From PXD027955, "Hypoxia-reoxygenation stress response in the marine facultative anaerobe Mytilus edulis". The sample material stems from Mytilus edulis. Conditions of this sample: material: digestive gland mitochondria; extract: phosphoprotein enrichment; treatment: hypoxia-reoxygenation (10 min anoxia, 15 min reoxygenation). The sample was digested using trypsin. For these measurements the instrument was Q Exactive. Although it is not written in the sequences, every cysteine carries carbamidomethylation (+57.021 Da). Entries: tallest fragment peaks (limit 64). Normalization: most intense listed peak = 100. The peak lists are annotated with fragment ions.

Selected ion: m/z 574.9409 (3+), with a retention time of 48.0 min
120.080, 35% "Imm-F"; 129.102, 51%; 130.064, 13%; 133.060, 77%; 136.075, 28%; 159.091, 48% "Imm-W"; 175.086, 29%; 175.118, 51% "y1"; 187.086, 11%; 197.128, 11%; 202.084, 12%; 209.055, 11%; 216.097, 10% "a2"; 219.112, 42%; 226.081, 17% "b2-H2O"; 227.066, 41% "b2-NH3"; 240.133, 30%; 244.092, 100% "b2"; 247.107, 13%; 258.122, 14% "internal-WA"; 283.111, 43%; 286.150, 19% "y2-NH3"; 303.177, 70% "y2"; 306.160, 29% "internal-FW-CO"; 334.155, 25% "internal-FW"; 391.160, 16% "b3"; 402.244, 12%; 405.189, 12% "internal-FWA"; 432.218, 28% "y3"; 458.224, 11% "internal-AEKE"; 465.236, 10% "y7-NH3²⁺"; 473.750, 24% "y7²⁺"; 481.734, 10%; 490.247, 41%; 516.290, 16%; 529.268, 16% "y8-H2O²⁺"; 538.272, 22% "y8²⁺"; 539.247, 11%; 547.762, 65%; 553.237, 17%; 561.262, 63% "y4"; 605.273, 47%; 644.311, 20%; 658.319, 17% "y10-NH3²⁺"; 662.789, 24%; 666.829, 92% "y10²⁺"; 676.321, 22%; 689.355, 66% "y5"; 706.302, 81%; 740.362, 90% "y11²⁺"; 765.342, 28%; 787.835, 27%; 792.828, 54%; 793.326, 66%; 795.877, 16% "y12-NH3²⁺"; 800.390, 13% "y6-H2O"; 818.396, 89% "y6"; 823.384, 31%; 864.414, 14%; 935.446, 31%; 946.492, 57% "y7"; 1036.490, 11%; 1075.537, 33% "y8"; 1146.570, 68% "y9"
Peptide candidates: {"DQFWAEKEKEEQR": 0.99}
Modified residues: none
Elemental formula: C75H111N21O26
Precursor error: -0.0 ppm
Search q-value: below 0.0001
Species: Mytilus edulis
Observed mass: 1721.801 Da
Residues whose order the peaks leave open: D1-Q2